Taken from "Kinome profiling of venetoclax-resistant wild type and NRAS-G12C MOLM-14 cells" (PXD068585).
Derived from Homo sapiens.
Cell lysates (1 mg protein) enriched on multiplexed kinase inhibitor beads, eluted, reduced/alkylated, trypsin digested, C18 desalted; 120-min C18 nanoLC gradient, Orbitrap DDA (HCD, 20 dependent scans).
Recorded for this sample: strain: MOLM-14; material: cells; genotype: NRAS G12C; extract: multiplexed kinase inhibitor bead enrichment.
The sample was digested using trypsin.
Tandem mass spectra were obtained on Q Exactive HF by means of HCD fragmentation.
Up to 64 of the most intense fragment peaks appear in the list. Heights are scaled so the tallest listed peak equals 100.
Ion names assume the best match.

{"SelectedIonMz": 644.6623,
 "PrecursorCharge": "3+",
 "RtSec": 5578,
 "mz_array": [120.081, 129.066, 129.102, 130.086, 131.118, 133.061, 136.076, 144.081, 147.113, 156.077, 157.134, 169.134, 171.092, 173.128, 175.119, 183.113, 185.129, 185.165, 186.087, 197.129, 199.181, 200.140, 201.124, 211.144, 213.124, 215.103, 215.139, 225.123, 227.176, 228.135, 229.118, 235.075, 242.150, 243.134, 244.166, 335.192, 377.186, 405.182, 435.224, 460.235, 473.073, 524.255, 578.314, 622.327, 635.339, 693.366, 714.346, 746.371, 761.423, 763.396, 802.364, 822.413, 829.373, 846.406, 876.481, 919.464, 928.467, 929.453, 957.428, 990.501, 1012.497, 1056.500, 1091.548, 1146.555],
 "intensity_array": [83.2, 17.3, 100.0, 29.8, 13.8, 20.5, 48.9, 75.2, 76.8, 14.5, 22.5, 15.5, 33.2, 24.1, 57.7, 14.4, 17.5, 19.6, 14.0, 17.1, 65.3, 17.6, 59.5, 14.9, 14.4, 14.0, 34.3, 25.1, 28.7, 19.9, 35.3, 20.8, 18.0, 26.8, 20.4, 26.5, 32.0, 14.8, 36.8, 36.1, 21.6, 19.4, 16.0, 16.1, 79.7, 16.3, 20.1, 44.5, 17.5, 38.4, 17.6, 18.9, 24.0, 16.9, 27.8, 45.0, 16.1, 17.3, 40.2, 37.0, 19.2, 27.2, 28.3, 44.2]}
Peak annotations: y1 = 147.113, y3 = 335.192, y6 = 578.314, y7 = 635.339, y8 = 763.396, y9 = 876.481, b6 = 714.346, b7 = 829.373, b8 = 957.428, b9 = 1056.500, y1-H2O = 129.102, y1-NH3 = 130.086, y8-NH3 = 746.371, immonium F = 120.081
Top candidate: (pyro)-QTKPEFDQVLQGTAASTK (0.99)
Modified residues: cyclisation to pyroglutamate on the N-terminus; Mass error: +0.7 ppm; Share of listed intensity explained: 33%; Backbone bonds with an ion: 9 of 17; From protein: Exocyst complex component 7 (EXOC7, Q9UPT5); Residues: 441-458